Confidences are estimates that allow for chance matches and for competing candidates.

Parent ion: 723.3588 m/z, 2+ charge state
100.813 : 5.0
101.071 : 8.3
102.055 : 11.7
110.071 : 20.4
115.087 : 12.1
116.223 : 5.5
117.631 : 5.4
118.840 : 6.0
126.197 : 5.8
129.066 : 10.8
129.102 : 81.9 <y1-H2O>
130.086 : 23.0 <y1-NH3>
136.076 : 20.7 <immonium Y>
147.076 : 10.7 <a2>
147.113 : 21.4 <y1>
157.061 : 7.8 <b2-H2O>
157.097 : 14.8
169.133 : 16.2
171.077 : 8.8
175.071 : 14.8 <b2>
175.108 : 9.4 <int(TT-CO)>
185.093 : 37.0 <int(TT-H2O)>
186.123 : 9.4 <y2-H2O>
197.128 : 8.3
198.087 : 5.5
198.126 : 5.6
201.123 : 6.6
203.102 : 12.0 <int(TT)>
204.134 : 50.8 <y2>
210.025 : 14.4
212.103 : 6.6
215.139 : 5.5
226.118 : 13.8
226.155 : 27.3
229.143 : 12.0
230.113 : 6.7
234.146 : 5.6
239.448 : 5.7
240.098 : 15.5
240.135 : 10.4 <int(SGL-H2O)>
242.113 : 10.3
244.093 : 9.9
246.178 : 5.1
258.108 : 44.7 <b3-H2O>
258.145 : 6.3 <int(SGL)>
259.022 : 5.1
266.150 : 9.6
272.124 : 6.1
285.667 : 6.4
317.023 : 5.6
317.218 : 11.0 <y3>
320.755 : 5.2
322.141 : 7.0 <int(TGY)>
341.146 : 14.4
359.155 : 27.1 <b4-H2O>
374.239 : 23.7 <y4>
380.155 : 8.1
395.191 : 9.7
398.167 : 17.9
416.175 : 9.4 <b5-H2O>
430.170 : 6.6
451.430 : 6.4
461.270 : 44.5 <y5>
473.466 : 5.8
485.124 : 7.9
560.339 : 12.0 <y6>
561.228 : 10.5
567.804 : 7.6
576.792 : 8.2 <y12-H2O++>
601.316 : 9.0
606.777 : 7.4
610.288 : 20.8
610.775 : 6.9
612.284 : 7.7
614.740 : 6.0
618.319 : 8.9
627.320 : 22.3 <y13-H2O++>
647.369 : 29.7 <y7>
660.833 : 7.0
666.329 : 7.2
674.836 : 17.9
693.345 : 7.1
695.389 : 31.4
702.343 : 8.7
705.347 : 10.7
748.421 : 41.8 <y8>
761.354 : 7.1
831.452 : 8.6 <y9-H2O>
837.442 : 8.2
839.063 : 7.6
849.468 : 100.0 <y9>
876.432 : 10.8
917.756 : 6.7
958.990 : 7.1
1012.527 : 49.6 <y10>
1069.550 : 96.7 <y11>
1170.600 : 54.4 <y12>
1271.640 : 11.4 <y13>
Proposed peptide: SSTTGYTTSVSGLGK [0.99]
PTMs: none; Calculated monoisotopic mass: 1444.7046 Da; Precursor mass error: -1.0 ppm; Matched intensity: 59%; Backbone bonds with an ion: 13 of 14; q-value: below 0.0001; Protein: Serine/threonine-protein phosphatase 4 regulatory subunit 4 (PPP4R4, Q6NUP7); Location: 795-809; Species: Homo sapiens; Precursor neutral mass: 1444.703 Da; Stretches of unproven order: none

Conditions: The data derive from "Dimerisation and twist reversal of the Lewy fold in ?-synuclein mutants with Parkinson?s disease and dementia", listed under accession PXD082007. organism=Homo sapiens. Sample conditions: material: brain; extract: sarkosyl-insoluble fraction; clinical group: Parkinson's disease; method: label-free LC-MS/MS, Q Exactive Plus. Digestion of the proteins employed trypsin. The experiment used HCD for fragmentation.